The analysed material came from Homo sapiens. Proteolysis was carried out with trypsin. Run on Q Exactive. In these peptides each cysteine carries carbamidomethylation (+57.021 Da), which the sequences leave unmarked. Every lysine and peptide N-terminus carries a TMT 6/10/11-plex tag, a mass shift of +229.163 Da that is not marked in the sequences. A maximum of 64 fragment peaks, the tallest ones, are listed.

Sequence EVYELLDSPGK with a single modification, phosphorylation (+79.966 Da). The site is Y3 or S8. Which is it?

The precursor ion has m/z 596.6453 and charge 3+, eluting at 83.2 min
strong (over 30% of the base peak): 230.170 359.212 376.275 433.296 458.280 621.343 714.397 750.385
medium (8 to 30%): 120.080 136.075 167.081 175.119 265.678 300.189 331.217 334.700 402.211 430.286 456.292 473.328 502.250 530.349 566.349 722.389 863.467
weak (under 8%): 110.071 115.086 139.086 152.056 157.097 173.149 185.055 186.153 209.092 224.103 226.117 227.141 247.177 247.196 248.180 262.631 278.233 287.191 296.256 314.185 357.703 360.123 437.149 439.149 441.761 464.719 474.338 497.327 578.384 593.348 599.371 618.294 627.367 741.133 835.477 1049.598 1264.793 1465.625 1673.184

The site is S8: EVYELLDS[Phospho]PGK. The evidence from b3 at 621.343, b4 at 750.385 and b5 at 863.467 fits S8 and not Y3.

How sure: almost certain
Annotation:
| m/z | ion |
|---|---|
| 750.385 | b4 |
| 433.296 | y2 |
| 230.170 | whole tag |
| 376.275 | y1 |
| 458.280 | b2 |
| 359.212 | b1 |
| 621.343 | b3 |
| 714.397 | y5-H3PO4 |
| 530.349 | y3 |
| 863.467 | b5 |
| 265.678 | y3^2 |
| 722.389 | a4 |
| 430.286 | a2 |
| 136.075 | immonium Y |
| 300.189 | y4-H3PO4^2 |
| 331.217 | a1 |
| 599.371 | y4-H3PO4 |
| 357.703 | y5-H3PO4^2 |
| 593.348 | a3 |
| 835.477 | a5 |